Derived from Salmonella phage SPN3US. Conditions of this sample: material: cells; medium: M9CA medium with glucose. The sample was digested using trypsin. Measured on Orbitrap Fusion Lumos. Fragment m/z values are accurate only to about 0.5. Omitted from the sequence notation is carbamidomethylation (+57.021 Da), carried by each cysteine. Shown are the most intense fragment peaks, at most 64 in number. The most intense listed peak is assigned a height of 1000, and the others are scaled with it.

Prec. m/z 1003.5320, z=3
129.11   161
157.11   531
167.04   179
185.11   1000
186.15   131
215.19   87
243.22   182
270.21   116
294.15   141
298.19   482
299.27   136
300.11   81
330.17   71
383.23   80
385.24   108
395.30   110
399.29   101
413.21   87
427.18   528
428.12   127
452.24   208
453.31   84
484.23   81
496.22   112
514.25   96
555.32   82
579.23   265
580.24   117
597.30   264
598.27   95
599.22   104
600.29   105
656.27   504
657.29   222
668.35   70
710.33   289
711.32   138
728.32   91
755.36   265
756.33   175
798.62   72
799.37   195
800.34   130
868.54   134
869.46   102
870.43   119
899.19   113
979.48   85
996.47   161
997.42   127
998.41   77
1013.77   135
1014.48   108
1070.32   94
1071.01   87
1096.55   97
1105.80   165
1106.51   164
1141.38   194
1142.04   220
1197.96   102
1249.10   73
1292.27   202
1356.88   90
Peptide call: [+42.0106]-AALESTLAAITESLKEGDAVQLVGFGTFK (90%)
Calculated monoisotopic mass: 3007.5754 Da
Error: -0.4 ppm
Explained intensity: 71%
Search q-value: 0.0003
Measured neutral mass: 3007.574 Da
Annotated peaks: 294.15 [y2] | 395.30 [y3] | 452.24 [y4] | 599.22 [y5] | 656.27 [y6] | 755.36 [y7] | 868.54 [y8] | 996.47 [y9] | 798.62 [y15^2+] | 1013.77 [y19^2+] | 1070.32 [y20^2+] | 1105.80 [y21^2+] | 1141.38 [y22^2+] | 1197.96 [y23^2+] | 185.11 [b2] | 298.19 [b3] | 427.18 [b4] | 514.25 [b5] | 728.32 [b7] | 799.37 [b8] | 870.43 [b9] | 1071.01 [b21^2+] | 129.11 [y1-H2O] | 979.48 [y9-NH3] | 1096.55 [y21-H2O^2+] | 167.04 [b2-H2O] | 496.22 [b5-H2O] | 597.30 [b6-H2O] | 710.33 [b7-H2O] | 157.11 [a2] | 270.21 [a3] | 428.12 [b4 isotope] | 453.31 [y4 isotope] | 598.27 [b6-H2O isotope] | 657.29 [y6 isotope] | 711.32 [b7-H2O isotope] | 800.34 [b8 isotope] | 997.42 [y9 isotope]